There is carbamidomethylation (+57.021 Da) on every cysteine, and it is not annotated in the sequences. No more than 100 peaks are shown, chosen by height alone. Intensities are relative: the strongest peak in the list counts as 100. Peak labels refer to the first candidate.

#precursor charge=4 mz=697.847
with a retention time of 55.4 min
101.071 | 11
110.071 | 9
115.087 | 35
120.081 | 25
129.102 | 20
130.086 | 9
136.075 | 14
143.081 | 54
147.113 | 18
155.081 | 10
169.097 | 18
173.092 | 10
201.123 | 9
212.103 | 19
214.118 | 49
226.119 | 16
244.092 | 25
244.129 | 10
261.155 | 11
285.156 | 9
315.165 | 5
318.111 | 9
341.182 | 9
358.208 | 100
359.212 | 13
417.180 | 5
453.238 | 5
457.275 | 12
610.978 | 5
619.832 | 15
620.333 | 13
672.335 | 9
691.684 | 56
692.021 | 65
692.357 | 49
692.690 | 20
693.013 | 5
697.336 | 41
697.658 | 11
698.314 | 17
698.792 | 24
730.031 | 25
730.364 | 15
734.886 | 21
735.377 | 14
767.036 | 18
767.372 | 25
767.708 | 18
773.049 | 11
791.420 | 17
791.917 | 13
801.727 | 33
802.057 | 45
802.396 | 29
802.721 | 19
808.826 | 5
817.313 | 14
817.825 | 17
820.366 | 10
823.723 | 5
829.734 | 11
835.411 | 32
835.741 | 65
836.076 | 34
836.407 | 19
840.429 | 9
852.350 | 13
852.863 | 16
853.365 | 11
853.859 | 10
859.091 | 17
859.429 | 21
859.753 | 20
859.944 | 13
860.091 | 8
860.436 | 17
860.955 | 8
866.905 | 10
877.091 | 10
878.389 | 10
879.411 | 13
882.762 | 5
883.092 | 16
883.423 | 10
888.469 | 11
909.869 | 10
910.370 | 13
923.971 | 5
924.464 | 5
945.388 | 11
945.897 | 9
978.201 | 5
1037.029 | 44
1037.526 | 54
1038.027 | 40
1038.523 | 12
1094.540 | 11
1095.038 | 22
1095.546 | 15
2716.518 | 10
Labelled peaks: y6 672.335, y8 +PA 840.429, y11(2+) +LRE 619.832, y13(2+) +TE 734.886, y14(2+) +L 791.420, y15(2+) +H 859.944, y16(2+) +Q 923.971, y18(2+) +PE 1037.029, y18(3+) 691.684, y19(2+) +D 1094.540, y19(3+) 730.031, y21(3+) +SQ 801.727, y22(3+) +T 835.411, y23(3+) +A 859.091, y24(3+) +A 882.762, b2 +AA 143.081, b3 +A 214.118, b4 +A 285.156, a2 115.087, internal-APG 226.119, internal-AAT 244.129, internal-AAAT 315.165, imm(Q) 101.071, imm(H) 110.071, y11(2+) M+1 620.333, y18(3+) M+1 692.021, y18(3+) M+2 692.357, y18(3+) M+3 692.690, y19(3+) M+1 730.364, y14(2+) M+1 791.917, y21(3+) M+1 802.057, y21(3+) M+2 802.396, y22(3+) M+1 835.741, y22(3+) M+2 836.076, y22(3+) M+3 836.407, y23(3+) M+1 859.429, y16(2+) M+1 924.464, y18(2+) M+1 1037.526, y18(2+) M+2 1038.027, y18(2+) M+3 1038.523, y19(2+) M+1 1095.038, y19(2+) M+2 1095.546
Leading candidate: AAAATSQDPEQHLTELREPAPGTNQR, probability 99%
Modified residues: none | Formula: C115H186N38O43 | Matched intensity: 55% | Bonds covered: 13 of 25 | Protein: COP9 signalosome complex subunit 7a (COPS7A, Q9UBW8) | Taxon: Homo sapiens | Measured neutral mass: 2787.359 Da | Residues whose order the peaks leave open: S6-Q7, P9-E10, T14-E15, L16-E18, P19-A20, P21-R26

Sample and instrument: The sample comes from Homo sapiens. The spectra were recorded with HCD fragmentation.